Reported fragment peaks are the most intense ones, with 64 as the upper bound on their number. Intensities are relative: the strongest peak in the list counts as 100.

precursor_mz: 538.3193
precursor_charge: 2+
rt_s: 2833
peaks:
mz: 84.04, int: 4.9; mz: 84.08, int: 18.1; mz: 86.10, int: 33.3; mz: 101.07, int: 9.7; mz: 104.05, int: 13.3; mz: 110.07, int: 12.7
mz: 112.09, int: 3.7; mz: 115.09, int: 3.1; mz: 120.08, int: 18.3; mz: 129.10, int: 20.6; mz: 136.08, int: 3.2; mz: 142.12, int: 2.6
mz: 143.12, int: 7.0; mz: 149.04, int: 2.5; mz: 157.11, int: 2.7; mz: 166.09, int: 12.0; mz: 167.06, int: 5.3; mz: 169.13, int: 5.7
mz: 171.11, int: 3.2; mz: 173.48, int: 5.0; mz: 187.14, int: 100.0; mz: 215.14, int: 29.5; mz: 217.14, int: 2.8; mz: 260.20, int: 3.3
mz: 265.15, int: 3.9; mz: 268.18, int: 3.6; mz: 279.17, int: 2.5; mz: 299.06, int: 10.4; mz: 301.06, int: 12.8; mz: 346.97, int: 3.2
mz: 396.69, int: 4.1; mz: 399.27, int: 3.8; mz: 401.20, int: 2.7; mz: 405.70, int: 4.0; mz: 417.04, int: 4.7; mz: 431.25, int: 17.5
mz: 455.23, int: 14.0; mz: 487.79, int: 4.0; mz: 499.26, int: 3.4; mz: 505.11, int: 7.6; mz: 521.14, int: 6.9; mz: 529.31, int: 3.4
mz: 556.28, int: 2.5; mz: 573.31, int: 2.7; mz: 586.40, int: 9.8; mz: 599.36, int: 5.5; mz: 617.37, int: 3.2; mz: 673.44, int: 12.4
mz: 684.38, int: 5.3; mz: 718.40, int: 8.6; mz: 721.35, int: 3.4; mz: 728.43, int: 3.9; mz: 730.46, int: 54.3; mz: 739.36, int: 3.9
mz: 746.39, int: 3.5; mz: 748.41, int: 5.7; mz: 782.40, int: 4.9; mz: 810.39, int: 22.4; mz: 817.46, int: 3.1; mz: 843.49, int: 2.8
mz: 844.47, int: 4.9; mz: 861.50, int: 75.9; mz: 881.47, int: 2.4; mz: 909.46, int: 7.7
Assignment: TLMGSGLRKL
Assignment confidence: 99%
PTMs: none; Chemical formula: C46H86N14O13S; Calculated monoisotopic mass: 1074.6219 Da; Precursor mass error: +1.9 ppm; Protein match: Mitochondrial potassium channel ATP-binding subunit (ABCB8, Q9NUT2); Position in protein: 310-319; Order taken from the database: G6-R8, K9-L10
Annotated peaks:
| m/z | ion |
|---|---|
| 260.20 | y2 |
| 586.40 | y5 |
| 673.44 | y6 |
| 730.46 | y7 |
| 861.50 | y8 |
| 431.25 | y8++ |
| 487.79 | y9++ |
| 215.14 | b2 |
| 399.27 | y3-NH3 |
| 843.49 | y8-H2O |
| 844.47 | y8-NH3 |
| 187.14 | a2 |
| 529.31 | parent-H2O++ |
| 143.12 | int. GL-CO |
| 171.11 | int. GL |
| 84.08 | immonium K-NH3 |
| 86.10 | immonium L/I |
| 104.05 | immonium M |
| 112.09 | immonium R-NH3 |

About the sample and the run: Organism(s): Homo sapiens. Protease digestion: not performed. How were the spectra acquired? On Orbitrap Fusion, using HCD.